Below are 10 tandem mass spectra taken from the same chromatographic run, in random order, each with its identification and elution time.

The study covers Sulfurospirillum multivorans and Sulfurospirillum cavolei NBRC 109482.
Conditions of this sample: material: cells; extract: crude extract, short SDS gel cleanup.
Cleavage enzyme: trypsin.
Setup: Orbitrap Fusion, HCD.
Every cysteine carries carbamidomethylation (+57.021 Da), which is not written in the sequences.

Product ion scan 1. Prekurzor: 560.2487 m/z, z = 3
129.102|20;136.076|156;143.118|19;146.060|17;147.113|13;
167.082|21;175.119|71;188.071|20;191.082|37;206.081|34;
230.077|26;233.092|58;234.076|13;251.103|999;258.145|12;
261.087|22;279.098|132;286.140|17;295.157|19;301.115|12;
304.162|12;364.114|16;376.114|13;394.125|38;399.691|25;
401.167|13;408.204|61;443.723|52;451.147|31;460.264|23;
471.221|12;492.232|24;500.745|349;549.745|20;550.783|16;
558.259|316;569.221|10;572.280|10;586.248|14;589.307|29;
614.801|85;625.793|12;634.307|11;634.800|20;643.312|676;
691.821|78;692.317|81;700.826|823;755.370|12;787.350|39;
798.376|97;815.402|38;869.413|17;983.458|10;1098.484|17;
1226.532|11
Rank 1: DYDGIDNAPEERER, 0.99
Ion assignments:
  175.119 y1
  304.162 y2
  460.264 y3
  589.307 y4
  295.157 y4++
  815.402 y6
  408.204 y6++
  443.723 y7++
  500.745 y8++
  558.259 y9++
  614.801 y10++
  643.312 y11++
  700.826 y12++
  279.098 b2
  394.125 b3
  451.147 b4
  572.280 y4-NH3
  798.376 y6-NH3
  399.691 y6-NH3++
  869.413 y7-NH3
  983.458 y8-NH3
  492.232 y8-NH3++
  1098.484 y9-NH3
  549.745 y9-NH3++
  634.307 y11-H2O++
  634.800 y11-NH3++
  691.821 y12-H2O++
  692.317 y12-NH3++
  261.087 b2-H2O
  376.114 b3-H2O
  251.103 a2
  230.077 int DN
  286.140 int DGI
  301.115 int DNA
  401.167 int DGID
  136.076 immonium Y
Retention time: 29.4 min

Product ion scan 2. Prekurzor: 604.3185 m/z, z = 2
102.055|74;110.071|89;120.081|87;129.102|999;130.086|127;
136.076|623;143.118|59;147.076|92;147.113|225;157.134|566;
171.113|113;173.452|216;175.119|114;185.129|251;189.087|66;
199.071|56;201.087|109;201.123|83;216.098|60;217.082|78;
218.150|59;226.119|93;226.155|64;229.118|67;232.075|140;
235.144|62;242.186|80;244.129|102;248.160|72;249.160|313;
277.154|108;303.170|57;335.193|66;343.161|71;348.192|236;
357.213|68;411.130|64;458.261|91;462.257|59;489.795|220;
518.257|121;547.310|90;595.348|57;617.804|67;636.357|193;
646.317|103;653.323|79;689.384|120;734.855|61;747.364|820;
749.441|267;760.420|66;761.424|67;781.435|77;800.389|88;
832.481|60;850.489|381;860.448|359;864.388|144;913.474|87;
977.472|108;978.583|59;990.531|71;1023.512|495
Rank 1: AIYITQNGEAK, 0.99
Ion assignments:
  147.113 y1
  218.150 y2
  518.257 y5
  646.317 y6
  747.364 y7
  860.448 y8
  1023.512 y9
  185.129 b2
  348.192 b3
  129.102 y1-H2O
  130.086 y1-NH3
  201.123 y2-NH3
  157.134 a2
  102.055 immonium E
  136.076 immonium Y
Retention time: 27.6 min

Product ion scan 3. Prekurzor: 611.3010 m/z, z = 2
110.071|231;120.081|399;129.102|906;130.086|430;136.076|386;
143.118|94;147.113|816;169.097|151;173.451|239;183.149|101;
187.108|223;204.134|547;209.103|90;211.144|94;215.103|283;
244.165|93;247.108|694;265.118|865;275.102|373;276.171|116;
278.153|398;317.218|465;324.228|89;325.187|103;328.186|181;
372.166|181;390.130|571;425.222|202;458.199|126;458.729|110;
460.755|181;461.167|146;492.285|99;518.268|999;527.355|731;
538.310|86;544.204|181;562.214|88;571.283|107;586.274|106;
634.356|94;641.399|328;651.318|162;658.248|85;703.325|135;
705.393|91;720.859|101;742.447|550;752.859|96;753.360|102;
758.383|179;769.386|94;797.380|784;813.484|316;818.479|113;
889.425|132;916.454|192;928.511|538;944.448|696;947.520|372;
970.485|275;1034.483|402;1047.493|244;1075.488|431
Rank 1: ADDRLPEFMK, 0.99
Ion assignments:
  147.113 y1
  278.153 y2
  425.222 y3
  651.318 y5
  460.755 y7++
  518.268 y8++
  458.199 b4
  571.283 b5
  797.380 b7
  944.448 b8
  1075.488 b9
  129.102 y1-H2O
  130.086 y1-NH3
  769.386 a7
  916.454 a8
  1047.493 a9
  120.081 immonium F
Probably mixed in: EYDATNPILGK, charge 2, m/z 610.81; its peaks: y2 204.134, y3 317.218, y5 527.355, y6 641.399, y7 742.447, y8 813.484, y9 928.511
Retention time: 41.4 min

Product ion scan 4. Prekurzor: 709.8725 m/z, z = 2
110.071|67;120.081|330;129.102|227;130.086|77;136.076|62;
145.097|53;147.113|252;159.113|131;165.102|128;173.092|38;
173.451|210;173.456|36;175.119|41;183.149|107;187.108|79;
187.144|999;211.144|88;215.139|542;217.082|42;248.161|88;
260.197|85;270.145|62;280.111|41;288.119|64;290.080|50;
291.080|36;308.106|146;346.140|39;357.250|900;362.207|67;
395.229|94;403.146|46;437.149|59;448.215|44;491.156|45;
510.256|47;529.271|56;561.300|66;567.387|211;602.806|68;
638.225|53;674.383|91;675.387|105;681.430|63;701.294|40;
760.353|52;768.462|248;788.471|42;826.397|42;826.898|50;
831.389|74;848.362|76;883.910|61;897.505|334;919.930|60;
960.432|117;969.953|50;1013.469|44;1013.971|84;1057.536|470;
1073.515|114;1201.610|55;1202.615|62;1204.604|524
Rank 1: TLFCESNPIPIK, 0.99
Ion assignments:
  147.113 y1
  260.197 y2
  357.250 y3
  567.387 y5
  681.430 y6
  768.462 y7
  897.505 y8
  1057.536 y9
  529.271 y9++
  1204.604 y10
  602.806 y10++
  215.139 b2
  362.207 b3
  129.102 y1-H2O
  130.086 y1-NH3
  187.144 a2
  183.149 int PI-CO
  211.144 int PI
  217.082 int ES
  280.111 int FC-CO
  290.080 int CE
  308.106 int FC
  437.149 int FCE
  491.156 int CESN
  120.081 immonium F
Retention time: 55.0 min

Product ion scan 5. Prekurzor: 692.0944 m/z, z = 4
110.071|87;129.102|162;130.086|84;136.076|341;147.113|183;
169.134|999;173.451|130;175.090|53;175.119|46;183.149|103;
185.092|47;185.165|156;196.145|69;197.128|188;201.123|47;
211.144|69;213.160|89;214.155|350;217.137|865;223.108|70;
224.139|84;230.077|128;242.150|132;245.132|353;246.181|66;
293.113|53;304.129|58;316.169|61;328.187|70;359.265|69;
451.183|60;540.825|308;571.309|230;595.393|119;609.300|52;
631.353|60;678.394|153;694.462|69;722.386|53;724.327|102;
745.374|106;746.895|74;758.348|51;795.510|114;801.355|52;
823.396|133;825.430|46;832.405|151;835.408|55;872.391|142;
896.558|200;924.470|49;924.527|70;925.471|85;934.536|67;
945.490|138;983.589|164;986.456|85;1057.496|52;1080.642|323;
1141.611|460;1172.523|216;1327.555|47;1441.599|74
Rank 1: LMASYEVAHNPENDNPSTTVHVLVK, 0.99
Ion assignments:
  147.113 y1
  246.181 y2
  359.265 y3
  595.393 y5
  694.462 y6
  795.510 y7
  896.558 y8
  983.589 y9
  1080.642 y10
  540.825 y10++
  825.430 y15++
  245.132 b2
  316.169 b3
  129.102 y1-H2O
  130.086 y1-NH3
  217.137 a2
  451.183 int ASYE
  110.071 immonium H
  136.076 immonium Y
Retention time: 48.7 min

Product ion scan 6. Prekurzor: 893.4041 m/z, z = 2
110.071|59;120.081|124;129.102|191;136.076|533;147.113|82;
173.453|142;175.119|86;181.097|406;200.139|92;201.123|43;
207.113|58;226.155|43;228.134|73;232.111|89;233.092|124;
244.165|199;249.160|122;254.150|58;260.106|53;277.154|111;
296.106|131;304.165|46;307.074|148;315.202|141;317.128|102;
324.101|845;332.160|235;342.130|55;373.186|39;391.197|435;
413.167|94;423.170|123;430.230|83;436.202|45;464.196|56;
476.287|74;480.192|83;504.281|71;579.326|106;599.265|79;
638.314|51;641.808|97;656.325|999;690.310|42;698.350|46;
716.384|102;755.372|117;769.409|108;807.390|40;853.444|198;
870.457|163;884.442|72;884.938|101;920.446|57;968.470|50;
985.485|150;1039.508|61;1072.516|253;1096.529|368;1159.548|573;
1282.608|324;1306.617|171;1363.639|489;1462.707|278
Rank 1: YCVGFSSDTLPEDAPK, 0.99
Ion assignments:
  147.113 y1
  244.165 y2
  315.202 y3
  430.230 y4
  656.325 y6
  769.409 y7
  870.457 y8
  985.485 y9
  1072.516 y10
  1159.548 y11
  1306.617 y12
  1363.639 y13
  1462.707 y14
  324.101 b2
  423.170 b3
  480.192 b4
  129.102 y1-H2O
  226.155 y2-H2O
  638.314 y6-H2O
  296.106 a2
  232.111 int CV-CO
  260.106 int CV
  304.165 int VGF
  317.128 int CVG
  342.130 int PED
  391.197 int VGFS
  413.167 int PEDA
  464.196 int CVGF
  120.081 immonium F
  136.076 immonium Y
Retention time: 52.1 min

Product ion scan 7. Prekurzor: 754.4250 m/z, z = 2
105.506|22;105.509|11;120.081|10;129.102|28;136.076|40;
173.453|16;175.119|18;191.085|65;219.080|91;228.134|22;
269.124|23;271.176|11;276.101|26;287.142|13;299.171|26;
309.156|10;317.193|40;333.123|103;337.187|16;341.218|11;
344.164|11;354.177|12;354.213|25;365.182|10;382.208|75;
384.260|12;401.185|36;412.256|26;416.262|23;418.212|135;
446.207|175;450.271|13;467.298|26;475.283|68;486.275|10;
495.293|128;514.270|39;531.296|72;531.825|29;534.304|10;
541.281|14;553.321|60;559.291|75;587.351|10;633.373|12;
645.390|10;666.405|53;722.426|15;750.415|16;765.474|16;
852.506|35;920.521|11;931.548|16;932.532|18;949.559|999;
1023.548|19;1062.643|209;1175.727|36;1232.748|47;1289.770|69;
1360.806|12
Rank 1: M[Oxidation]AGGLLPSVIHVAAR, 0.99
Ion assignments:
  175.119 y1
  317.193 y3
  416.262 y4
  553.321 y5
  666.405 y6
  765.474 y7
  852.506 y8
  949.559 y9
  475.283 y9++
  1062.643 y10
  531.825 y10++
  1175.727 y11
  1232.748 y12
  1289.770 y13
  645.390 y13++
  1360.806 y14
  219.080 b2
  276.101 b3
  333.123 b4
  446.207 b5
  559.291 b6
  931.548 y9-H2O
  932.532 y9-NH3
  269.124 b4-CH4SO
  382.208 b5-CH4SO
  495.293 b6-CH4SO
  541.281 b6-H2O
  191.085 a2
  418.212 a5
  531.296 a6
  722.426 precursor-CH4SO++
  228.134 int GGL
  299.171 int AGGL
  341.218 int GGLL
  534.304 int PSVIH
  633.373 int PSVIHV
Retention time: 55.3 min

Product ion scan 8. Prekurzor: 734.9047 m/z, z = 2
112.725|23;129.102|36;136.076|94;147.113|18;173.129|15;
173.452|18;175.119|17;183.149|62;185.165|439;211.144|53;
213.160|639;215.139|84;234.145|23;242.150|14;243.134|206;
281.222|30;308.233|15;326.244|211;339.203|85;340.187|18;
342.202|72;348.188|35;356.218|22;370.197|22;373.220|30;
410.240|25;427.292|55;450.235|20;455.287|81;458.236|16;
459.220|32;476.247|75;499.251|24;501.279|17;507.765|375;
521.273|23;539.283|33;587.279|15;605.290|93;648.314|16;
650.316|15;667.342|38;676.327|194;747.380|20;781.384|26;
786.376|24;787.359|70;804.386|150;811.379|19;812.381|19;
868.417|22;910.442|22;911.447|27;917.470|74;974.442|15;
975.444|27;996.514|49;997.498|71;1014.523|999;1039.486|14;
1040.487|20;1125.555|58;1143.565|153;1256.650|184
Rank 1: LVLEPLQAEQNSK, 0.99
Ion assignments:
  147.113 y1
  234.145 y2
  348.188 y3
  476.247 y4
  605.290 y5
  676.327 y6
  804.386 y7
  917.470 y8
  1014.523 y9
  507.765 y9++
  1143.565 y10
  1256.650 y11
  213.160 b2
  326.244 b3
  455.287 b4
  129.102 y1-H2O
  458.236 y4-H2O
  459.220 y4-NH3
  587.279 y5-H2O
  786.376 y7-H2O
  787.359 y7-NH3
  450.235 y8-H2O++
  996.514 y9-H2O
  997.498 y9-NH3
  499.251 y9-NH3++
  1125.555 y10-H2O
  308.233 b3-H2O
  185.165 a2
  427.292 a4
  183.149 int PL-CO
  211.144 int PL
  215.139 int LE-CO
  242.150 int LQ
  243.134 int LE
  339.203 int PLQ
  340.187 int LEP
  342.202 int VLE
  410.240 int PLQA
  539.283 int PLQAE
  667.342 int PLQAEQ
Retention time: 45.9 min

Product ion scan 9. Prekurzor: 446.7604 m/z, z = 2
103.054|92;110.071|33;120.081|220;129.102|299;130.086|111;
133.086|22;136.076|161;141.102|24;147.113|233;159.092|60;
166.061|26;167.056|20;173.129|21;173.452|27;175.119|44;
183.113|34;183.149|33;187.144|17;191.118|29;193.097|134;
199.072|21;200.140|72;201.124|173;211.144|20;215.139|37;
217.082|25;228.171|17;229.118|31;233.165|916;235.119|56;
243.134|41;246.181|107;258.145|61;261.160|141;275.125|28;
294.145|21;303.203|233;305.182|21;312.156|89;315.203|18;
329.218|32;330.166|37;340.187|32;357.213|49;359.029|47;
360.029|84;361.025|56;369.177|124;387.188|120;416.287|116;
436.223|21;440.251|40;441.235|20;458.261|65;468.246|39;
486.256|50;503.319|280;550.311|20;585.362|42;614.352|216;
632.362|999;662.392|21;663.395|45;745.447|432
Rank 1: FLESLGVK, 0.99
Ion assignments:
  147.113 y1
  246.181 y2
  303.203 y3
  416.287 y4
  503.319 y5
  632.362 y6
  745.447 y7
  261.160 b2
  129.102 y1-H2O
  130.086 y1-NH3
  228.171 y2-H2O
  614.352 y6-H2O
  233.165 a2
  173.129 int SL-CO
  183.113 int SL-H2O
  199.072 int ES-H2O
  201.124 int SL
  215.139 int LE-CO
  217.082 int ES
  243.134 int LE
  258.145 int SLG
  312.156 int LES-H2O
  330.166 int LES
  357.213 int SLGV
  387.188 int ESLG
  120.081 immonium F
Retention time: 45.5 min

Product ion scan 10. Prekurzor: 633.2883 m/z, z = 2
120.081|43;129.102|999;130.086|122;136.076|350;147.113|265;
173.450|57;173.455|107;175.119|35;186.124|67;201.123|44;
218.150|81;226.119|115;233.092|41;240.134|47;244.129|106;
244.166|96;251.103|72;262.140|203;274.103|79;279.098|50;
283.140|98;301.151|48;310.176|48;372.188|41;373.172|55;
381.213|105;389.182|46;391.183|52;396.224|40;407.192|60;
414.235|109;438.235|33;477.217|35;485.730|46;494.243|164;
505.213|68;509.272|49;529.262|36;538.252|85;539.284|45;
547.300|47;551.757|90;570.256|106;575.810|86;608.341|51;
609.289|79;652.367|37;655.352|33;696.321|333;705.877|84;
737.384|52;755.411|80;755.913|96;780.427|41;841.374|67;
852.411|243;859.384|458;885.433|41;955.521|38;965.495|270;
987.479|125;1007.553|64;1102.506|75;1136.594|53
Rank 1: YDKYSAFEDK, 0.99
Ion assignments:
  147.113 y1
  262.140 y2
  391.183 y3
  538.252 y4
  609.289 y5
  696.321 y6
  859.384 y7
  987.479 y8
  494.243 y8++
  1102.506 y9
  551.757 y9++
  279.098 b2
  407.192 b3
  570.256 b4
  129.102 y1-H2O
  130.086 y1-NH3
  244.129 y2-H2O
  373.172 y3-H2O
  841.374 y7-H2O
  485.730 y8-NH3++
  389.182 b3-H2O
  251.103 a2
  120.081 immonium F
  136.076 immonium Y
Probably mixed in: KENLQITGAYK, charge 2, m/z 632.85; its peaks: y2 310.176, b3 372.188, y3 381.213, y4 438.235, y5 539.284, y6 652.367, y7 780.427, b9 955.521, y9 1007.553, y10 1136.594
Retention time: 26.6 min